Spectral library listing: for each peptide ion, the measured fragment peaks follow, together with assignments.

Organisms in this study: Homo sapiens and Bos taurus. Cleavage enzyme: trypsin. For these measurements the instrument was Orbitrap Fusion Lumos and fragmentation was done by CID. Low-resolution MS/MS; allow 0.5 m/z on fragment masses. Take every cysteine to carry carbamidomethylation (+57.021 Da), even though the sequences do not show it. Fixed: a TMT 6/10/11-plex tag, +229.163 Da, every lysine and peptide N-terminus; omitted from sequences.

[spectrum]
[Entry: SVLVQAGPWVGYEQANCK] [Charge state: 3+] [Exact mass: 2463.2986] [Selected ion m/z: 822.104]
mass/charge   intensity  assignment
     376.34        31.5          y1
     536.34        32.1          y2
     584.37        24.9        b9^2
     584.84        22.5
     599.82        25.7        y8^2
     628.43        33.3          b4
     633.87        77.5       b10^2
     634.36        54.8
     634.87        21.1
     650.38        64.0          y3
     651.37        20.2      y3 13C
     662.40        28.4       b11^2
     662.91        23.8
     721.40        35.4          y4
     722.43        15.3      y4 13C
     756.47        28.8          b5
     757.53        19.8
     785.75        16.1
     786.14        22.8
     786.46        20.9
     804.39        18.4
     827.53        16.3          b6
     842.52        15.6
     849.44        28.2          y5
     850.43        17.9      y5 13C
     884.55        31.9          b7
     885.57        23.8
     907.99        77.6
     908.46       100.0       b15^2
     908.97        42.8
     909.49        23.9
     978.44        23.4          y6
     979.43        20.1
    1044.97        28.5
    1045.51        46.6       b17^2
    1046.01        21.8
    1198.56        54.2          y8
    1199.54        31.9      y8 13C
    1266.72        31.2         b10
    1267.73        25.6     b10 13C
Assignment confidence: confident, 99%